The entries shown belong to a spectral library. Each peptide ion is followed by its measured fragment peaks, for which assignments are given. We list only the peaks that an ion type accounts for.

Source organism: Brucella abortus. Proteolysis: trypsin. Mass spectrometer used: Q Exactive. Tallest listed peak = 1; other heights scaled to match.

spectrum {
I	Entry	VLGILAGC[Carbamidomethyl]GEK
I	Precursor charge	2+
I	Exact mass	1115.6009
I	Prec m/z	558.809
129.102 ... 0.02 <y1-H2O>
143.118 ... 0.13 <internal LG-CO>
171.114 ... 0.03 <internal LG>
185.165 ... 0.76 <a2>
213.160 ... 0.35 <b2>
218.059 ... 0.02 <internal GC[Carbamidomethyl]>
270.182 ... 0.35 <b3>
276.156 ... 0.02 <y2>
284.198 ... 0.13 <internal LGI>
289.096 ... 0.03 <internal AGC[Carbamidomethyl]>
333.178 ... 0.10 <y3>
347.101 ... 0.02 <internal C[Carbamidomethyl]GE>
383.265 ... 0.05 <b4>
493.211 ... 0.10 <y4>
550.231 ... 0.39 <y5>
621.263 ... 0.45 <y6>
734.352 ... 0.73 <y7>
847.444 ... 0.10 <y8>
904.458 ... 1.00 <y9>
1017.549 ... 0.11 <y10>
}
Confidence in the match: confident

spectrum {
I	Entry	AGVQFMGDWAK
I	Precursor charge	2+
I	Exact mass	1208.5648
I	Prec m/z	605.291
120.081 ... 0.26 <imm F>
130.087 ... 0.13 <y1-NH3>
147.113 ... 0.20 <y1>
157.097 ... 0.07 <internal GV>
159.092 ... 0.20 <imm W>
200.140 ... 0.07 <a3>
218.150 ... 0.23 <y2>
228.134 ... 0.49 <b3>
230.128 ... 0.04 <internal WA-CO>
258.125 ... 0.05 <internal WA>
276.135 ... 0.14 <internal QF>
285.155 ... 0.13 <internal GVQ>
304.097 ... 0.17 <internal MGD>
356.192 ... 0.05 <b4>
359.134 ... 0.04 <internal GDW>
404.232 ... 0.40 <y3>
430.171 ... 0.06 <internal GDWA>
482.721 ... 0.30 <y8-H2O++>
576.279 ... 0.66 <y5>
707.320 ... 0.74 <y6>
854.390 ... 1.00 <y7>
964.426 ... 0.06 <y8-H2O>
965.421 ... 0.54 <y8-NH3>
982.450 ... 0.27 <y8>
}
Confidence in the match: confident

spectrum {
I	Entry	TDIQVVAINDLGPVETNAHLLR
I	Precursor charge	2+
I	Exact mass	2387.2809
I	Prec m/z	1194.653
175.119 ... 0.09 <y1>
242.151 ... 0.14 <internal IQ>
330.168 ... 0.09 <b3>
401.287 ... 0.07 <y3>
458.226 ... 0.38 <b4>
557.293 ... 0.64 <b5>
656.359 ... 0.27 <b6>
727.393 ... 0.30 <b7>
824.470 ... 0.09 <y7>
953.526 ... 0.08 <y8>
1149.647 ... 0.52 <y10>
1206.661 ... 0.95 <y11>
1319.738 ... 0.50 <y12>
1434.756 ... 0.27 <y13>
1531.808 ... 0.10 <y14-NH3>
1548.819 ... 1.00 <y14>
1661.910 ... 0.60 <y15>
1732.925 ... 0.91 <y16>
1831.991 ... 0.37 <y17>
}
Confidence in the match: confident

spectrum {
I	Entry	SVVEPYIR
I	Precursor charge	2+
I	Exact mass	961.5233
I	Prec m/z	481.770
136.076 ... 0.05 <imm Y>
159.113 ... 1.00 <a2>
169.098 ... 0.04 <b2-H2O>
175.120 ... 0.17 <y1>
201.124 ... 0.12 <internal VE-CO>
229.119 ... 0.11 <internal VE>
233.129 ... 0.02 <internal PY-CO>
261.124 ... 0.06 <internal PY>
268.168 ... 0.01 <b3-H2O>
271.178 ... 0.04 <y2-NH3>
274.664 ... 0.13 <y4++>
286.177 ... 0.08 <b3>
374.208 ... 0.03 <internal PYI>
451.266 ... 0.06 <y3>
531.295 ... 0.11 <y4-NH3>
548.320 ... 0.98 <y4>
659.351 ... 0.12 <y5-H2O>
677.362 ... 0.27 <y5>
758.420 ... 0.02 <y6-H2O>
776.432 ... 0.75 <y6>
}
Confidence in the match: confident

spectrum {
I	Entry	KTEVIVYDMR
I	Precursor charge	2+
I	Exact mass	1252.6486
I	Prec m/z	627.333
136.076 ... 0.51 <imm Y>
175.119 ... 0.11 <y1>
306.160 ... 1.00 <y2>
683.321 ... 0.10 <y5>
796.405 ... 0.51 <y6>
895.472 ... 0.35 <y7>
948.505 ... 0.11 <b8>
1024.518 ... 0.50 <y8>
1125.565 ... 0.64 <y9>
}
Confidence in the match: confident